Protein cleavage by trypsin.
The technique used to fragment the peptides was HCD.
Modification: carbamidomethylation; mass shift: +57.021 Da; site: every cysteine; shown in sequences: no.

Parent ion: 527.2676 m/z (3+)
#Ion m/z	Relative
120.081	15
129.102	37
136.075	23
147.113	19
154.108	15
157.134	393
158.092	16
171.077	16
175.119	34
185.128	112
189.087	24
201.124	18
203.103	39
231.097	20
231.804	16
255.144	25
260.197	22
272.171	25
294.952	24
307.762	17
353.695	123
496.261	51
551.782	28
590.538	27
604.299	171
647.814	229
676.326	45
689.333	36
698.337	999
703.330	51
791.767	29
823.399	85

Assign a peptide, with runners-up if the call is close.
AITSSEAVDRFMPR (99%)

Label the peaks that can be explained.
175.12 [y1 +R]; 272.17 [y2 +P]; 353.70 [y5²⁺ +RFM]; 496.26 [y8²⁺ +AVD]; 604.30 [y10²⁺ +SE]; 647.81 [y11²⁺ +S]; 698.34 [y12²⁺ +T]; 185.13 [b2 +AI]; 158.09 [y1-NH3]; 255.14 [y2-NH3]; 551.78 [y9-H2O²⁺]; 689.33 [y12-H2O²⁺]; 157.13 [a2]; 171.08 [internal TS-H2O]; 189.09 [internal TS]; 120.08 [imm(F)]

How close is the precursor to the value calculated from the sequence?
With a calculated m/z of 527.2681, the error comes to -0.9 ppm.